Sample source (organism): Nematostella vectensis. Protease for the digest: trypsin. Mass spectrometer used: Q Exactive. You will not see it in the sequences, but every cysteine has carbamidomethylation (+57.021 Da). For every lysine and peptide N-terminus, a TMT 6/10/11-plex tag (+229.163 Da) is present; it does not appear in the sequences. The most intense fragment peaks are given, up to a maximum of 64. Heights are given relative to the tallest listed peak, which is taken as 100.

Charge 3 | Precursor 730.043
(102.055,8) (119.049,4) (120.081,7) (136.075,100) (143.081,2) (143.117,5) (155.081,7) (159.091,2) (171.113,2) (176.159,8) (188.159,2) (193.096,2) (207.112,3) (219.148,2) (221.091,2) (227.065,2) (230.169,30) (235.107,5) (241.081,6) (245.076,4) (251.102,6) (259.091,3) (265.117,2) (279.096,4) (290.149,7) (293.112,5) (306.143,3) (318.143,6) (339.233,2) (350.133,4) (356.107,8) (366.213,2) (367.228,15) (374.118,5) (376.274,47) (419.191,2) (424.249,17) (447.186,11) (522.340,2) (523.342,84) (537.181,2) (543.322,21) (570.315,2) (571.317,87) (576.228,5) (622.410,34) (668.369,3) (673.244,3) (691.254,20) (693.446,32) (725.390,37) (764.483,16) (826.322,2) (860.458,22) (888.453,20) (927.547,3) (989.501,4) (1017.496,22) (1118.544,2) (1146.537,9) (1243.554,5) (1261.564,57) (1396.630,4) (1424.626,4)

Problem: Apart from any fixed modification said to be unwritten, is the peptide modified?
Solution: No modifications to list.

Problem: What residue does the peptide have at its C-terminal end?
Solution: K (lysine).

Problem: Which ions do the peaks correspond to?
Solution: 102.055 [Imm-E]; 120.081 [Imm-F]; 136.075 [Imm-Y]; 143.081 [int. AA]; 143.117 [int. AV-CO]; 155.081 [int. PG]; 171.113 [int. AV]; 193.096 [int. GY-CO]; 207.112 [int. YA-CO]; 221.091 [int. GY]; 227.065 [int. ED-H2O]; 230.169 [tag ion]; 235.107 [int. YA]; 241.081 [int. EE-H2O]; 245.076 [int. ED]; 251.102 [int. DY-CO]; 259.091 [int. EE]; 265.117 [int. YE-CO]; 279.096 [int. DY]; 293.112 [int. YE]; 306.143 [int. YAA]; 318.143 [int. PGY]; 339.233 [a1]; 350.133 [int. GYE]; 356.107 [int. EED-H2O]; 367.228 [b1]; 374.118 [int. EED]; 376.274 [y1]; 424.249 [b2]; 447.186 [int. PGYE]; 523.342 [y2]; 537.181 [int. YEED]; 543.322 [a3]; 571.317 [b3]; 576.228 [int. PGYEE]; 622.410 [y3]; 668.369 [b4]; 691.254 [int. PGYEED]; 693.446 [y4]; 725.390 [b5]; 764.483 [y5]; 860.458 [a6]; 888.453 [b6]; 927.547 [y6]; 989.501 [a7]; 1017.496 [b7]; 1118.544 [a8]; 1146.537 [b8]; 1243.554 [b9-H2O]; 1261.564 [b9]; 1396.630 [a10]; 1424.626 [b10]

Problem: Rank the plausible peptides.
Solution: HGFPGYEEDYAAVFK
Conf.: 0.99
Close rivals: none

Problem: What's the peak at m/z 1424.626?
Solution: Ion b10 is the peak at m/z 1424.626: the first 10 residues (HGFPGYEEDY), charge 1+.